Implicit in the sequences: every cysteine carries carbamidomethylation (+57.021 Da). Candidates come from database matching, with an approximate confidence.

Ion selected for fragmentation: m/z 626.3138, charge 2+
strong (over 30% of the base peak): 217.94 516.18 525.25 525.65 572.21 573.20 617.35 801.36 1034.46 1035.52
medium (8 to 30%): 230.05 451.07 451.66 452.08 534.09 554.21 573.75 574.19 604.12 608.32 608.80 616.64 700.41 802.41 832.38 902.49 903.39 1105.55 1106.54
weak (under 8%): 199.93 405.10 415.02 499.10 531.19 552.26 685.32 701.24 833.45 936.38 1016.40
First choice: SDFTTKPAADAK - high, 99%
PTMs: none | Molecular formula: C54H86N14O20 | Calculated monoisotopic mass: 1250.6143 Da | Intensity explained: 74% | Precursor neutral mass: 1250.613 Da | Residues whose order the peaks leave open: S1-D2, P7-D10
Matched peaks: y2 at 217.94, y6 at 572.21, y7 at 700.41, y8 at 801.36, y9 at 902.49, y9²⁺ at 452.08, y10²⁺ at 525.25, b4 at 451.07, b5 at 552.26, b10 at 1034.46, b11 at 1105.55, y2-H2O at 199.93, y6-H2O at 554.21, y11-H2O²⁺ at 573.75, b5-H2O at 534.09, b10-H2O at 1016.40, precursor-H2O²⁺ at 617.35, y6 M+1 at 573.20, y7 M+1 at 701.24, y8 M+1 at 802.41, b10 M+1 at 1035.52, b11 M+1 at 1106.54

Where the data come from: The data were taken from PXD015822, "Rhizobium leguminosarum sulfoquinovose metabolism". Sample origin: Rhizobium cf. leguminosarum. Recorded for this sample: material: whole cell lysate; treatment: sulfoquinovose. Proteolysis: trypsin. Fragment spectra were generated by CID and measured on LTQ Orbitrap Elite. Fragment tolerance: 0.5 m/z.